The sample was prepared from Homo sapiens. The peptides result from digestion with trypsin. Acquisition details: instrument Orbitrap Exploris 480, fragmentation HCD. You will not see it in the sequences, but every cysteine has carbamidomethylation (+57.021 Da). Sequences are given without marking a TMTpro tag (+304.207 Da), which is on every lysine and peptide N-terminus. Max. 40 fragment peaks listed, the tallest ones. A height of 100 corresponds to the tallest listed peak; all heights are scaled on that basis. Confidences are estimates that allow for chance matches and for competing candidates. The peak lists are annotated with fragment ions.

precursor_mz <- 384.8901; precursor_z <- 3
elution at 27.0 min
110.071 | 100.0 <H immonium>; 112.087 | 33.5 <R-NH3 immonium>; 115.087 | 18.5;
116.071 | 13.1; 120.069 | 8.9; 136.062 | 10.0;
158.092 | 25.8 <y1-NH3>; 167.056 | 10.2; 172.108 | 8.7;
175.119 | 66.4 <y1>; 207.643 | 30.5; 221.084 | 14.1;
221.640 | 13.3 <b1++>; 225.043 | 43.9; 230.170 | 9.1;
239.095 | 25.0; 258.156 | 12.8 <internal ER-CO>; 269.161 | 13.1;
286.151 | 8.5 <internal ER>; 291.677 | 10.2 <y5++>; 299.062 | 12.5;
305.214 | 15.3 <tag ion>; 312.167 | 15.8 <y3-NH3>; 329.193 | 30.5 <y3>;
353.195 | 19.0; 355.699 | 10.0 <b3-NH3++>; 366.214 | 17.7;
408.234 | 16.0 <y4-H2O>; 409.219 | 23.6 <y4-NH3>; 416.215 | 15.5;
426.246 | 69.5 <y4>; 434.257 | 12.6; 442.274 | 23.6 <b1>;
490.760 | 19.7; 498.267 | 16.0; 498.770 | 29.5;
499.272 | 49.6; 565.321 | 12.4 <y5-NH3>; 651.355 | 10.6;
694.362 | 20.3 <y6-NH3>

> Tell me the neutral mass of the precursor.
1151.648 Da = 3 × (m/z − 1.00728).

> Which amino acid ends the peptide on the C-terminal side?
Arginine, i.e. R.

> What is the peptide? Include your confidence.
HERPPGR (confidence 0.99)

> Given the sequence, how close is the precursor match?
m/z calculated: 384.8901. Resulting error: 0.0 ppm.

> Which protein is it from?
Apoptosis-stimulating of p53 protein 2 (TP53BP2, Q13625), residues 82 to 88.

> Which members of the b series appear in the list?
b1.

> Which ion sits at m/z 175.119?
m/z 175.119 is y1: the last residue (R), charge 1+.